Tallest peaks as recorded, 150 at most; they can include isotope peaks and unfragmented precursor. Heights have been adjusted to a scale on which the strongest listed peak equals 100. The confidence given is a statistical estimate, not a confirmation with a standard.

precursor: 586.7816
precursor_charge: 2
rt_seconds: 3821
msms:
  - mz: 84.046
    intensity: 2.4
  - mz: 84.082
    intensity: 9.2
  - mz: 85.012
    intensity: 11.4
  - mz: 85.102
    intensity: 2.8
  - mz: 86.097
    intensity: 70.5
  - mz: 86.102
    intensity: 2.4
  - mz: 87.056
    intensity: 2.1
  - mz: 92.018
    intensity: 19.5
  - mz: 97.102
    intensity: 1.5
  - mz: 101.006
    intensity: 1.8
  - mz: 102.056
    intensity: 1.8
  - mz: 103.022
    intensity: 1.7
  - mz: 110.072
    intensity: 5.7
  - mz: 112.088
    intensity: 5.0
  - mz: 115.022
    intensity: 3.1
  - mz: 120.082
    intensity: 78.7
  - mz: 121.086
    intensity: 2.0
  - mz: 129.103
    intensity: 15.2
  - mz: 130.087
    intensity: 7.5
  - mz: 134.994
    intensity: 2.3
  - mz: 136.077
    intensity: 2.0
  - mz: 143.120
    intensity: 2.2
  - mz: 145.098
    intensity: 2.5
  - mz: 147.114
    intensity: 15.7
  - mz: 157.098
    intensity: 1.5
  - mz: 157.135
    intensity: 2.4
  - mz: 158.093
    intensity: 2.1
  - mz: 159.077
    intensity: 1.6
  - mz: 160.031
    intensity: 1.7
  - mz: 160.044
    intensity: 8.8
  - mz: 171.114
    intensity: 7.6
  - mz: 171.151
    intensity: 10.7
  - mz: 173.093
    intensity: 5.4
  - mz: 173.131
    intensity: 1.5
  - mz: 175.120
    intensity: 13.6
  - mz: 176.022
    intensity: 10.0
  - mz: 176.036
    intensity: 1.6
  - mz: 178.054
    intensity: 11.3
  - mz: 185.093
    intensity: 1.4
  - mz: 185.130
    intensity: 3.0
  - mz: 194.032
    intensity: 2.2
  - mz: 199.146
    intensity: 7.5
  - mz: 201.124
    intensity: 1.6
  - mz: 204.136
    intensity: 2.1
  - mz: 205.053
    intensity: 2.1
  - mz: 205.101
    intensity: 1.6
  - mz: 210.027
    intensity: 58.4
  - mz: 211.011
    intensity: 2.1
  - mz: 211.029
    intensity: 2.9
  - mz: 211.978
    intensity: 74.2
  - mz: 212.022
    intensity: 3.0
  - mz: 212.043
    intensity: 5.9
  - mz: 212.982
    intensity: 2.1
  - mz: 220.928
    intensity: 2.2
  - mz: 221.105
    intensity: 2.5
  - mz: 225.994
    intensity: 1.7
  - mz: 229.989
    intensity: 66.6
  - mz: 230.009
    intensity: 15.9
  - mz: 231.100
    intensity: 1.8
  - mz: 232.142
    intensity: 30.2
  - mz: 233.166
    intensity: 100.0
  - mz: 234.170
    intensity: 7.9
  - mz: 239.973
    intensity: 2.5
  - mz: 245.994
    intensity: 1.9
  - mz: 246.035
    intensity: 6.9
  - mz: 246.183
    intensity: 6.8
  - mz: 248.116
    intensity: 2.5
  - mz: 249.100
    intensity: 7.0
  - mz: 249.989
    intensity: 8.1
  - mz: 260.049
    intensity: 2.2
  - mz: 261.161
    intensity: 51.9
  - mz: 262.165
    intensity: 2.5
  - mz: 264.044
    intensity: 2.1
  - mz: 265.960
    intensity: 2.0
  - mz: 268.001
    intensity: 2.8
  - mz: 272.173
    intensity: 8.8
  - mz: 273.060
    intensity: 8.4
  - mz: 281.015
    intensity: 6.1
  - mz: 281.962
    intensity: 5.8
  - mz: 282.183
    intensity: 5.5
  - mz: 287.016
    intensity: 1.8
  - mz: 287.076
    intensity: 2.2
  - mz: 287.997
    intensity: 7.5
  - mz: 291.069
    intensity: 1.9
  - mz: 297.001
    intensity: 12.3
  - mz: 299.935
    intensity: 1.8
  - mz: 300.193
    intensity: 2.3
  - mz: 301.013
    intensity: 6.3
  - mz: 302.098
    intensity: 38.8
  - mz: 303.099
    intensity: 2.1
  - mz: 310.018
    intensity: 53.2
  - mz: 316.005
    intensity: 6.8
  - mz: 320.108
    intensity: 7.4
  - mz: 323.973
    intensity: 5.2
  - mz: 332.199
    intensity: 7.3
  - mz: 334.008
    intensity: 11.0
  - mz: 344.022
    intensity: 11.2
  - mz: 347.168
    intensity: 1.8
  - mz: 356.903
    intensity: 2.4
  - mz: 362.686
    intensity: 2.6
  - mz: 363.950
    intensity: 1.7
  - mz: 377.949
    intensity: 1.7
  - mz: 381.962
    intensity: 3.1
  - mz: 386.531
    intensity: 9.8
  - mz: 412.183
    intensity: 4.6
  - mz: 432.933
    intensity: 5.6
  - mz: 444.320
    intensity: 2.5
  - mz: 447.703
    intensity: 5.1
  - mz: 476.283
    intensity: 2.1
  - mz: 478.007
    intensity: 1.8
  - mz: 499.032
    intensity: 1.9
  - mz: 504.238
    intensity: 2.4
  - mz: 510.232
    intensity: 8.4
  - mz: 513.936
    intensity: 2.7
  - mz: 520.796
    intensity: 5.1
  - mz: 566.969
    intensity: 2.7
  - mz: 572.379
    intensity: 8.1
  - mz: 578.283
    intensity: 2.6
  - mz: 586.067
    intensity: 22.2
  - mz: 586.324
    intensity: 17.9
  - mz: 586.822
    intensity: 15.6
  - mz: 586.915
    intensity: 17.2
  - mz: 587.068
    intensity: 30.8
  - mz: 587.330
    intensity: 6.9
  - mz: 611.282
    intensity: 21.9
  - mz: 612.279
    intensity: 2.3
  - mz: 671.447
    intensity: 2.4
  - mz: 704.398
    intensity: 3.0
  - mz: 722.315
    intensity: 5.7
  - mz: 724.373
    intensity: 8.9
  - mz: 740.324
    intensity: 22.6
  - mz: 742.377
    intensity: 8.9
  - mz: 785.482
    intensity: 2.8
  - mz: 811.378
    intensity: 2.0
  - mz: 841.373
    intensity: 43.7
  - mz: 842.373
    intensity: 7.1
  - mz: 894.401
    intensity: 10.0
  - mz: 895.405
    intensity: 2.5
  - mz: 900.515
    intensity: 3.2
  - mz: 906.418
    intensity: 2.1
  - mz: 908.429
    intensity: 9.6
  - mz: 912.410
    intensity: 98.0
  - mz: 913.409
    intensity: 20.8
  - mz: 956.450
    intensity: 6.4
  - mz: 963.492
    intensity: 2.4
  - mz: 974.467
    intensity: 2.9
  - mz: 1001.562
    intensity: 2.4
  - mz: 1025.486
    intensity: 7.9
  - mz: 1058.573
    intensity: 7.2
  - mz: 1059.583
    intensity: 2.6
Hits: {"FLATETYDGR": "secure, 99%"}
Elemental formula: C52H77N13O18
Theoretical neutral mass: 1171.5510 Da
Precursor neutral mass: 1171.549 Da
Order not shown by the fragments: none
Annotation: 175.120 -> y1+, 232.142 -> y2+, 347.168 -> y3+, 510.232 -> y4+, 611.282 -> y5+, 740.324 -> y6+, 841.373 -> y7+, 912.410 -> y8+, 1025.486 -> y9+, 261.161 -> b2+, 332.199 -> b3+, 158.093 -> y1-NH3+, 722.315 -> y6-H2O+, 412.183 -> y7-H2O++, 894.401 -> y8-H2O+, 447.703 -> y8-H2O++, 233.166 -> a2+, 145.098 -> AT-CO internal, 157.135 -> LA-CO internal, 173.093 -> AT internal, 185.130 -> LA internal, 231.100 -> TE internal, 84.046 -> imm E-H2O, 86.097 -> imm L/I, 102.056 -> imm E, 112.088 -> imm R-NH3, 120.082 -> imm F, 136.077 -> imm Y, 121.086 -> imm F 13C, 234.170 -> a2+ 13C, 262.165 -> b2+ 13C, 842.373 -> y7+ 13C, 895.405 -> y8-H2O+ 13C, 913.409 -> y8+ 13C

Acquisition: The sample was digested using trypsin. What were the spectra measured on? Q Exactive.